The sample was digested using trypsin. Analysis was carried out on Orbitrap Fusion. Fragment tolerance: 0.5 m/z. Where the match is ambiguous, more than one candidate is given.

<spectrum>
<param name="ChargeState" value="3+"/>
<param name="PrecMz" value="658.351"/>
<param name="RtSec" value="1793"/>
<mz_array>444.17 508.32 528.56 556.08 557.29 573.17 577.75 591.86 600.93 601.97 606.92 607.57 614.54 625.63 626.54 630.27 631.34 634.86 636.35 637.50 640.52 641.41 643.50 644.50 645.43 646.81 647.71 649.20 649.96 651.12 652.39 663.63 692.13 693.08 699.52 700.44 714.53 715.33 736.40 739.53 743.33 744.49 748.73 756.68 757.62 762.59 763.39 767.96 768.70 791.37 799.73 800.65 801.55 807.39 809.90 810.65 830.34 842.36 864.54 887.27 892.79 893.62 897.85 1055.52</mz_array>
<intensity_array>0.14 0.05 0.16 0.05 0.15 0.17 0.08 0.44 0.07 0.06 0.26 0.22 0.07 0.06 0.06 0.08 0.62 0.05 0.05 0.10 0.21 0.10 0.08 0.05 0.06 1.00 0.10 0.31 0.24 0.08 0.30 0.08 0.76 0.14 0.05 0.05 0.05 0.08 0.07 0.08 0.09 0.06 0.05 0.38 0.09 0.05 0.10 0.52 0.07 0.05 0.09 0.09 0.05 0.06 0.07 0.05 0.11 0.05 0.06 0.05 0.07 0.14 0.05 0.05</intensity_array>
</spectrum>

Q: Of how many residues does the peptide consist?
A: 18 residues long.

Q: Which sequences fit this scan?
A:
  EANM(ox)EGIVTIVGLKPETR (0.99)

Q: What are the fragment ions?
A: 444.17: b4-H2O; 557.29: y10²⁺; 573.17: b5-H2O; 591.86: y16³⁺; 606.92: y11²⁺ or b12-H2O²⁺; 652.39: prec-H2O³⁺; 692.13: y13²⁺; 736.40: b14²⁺; 743.33: y6 or b7-H2O; 756.68: y14²⁺; 800.65: y7; 801.55: y7 M+1; 830.34: y15²⁺; 842.36: b8-H2O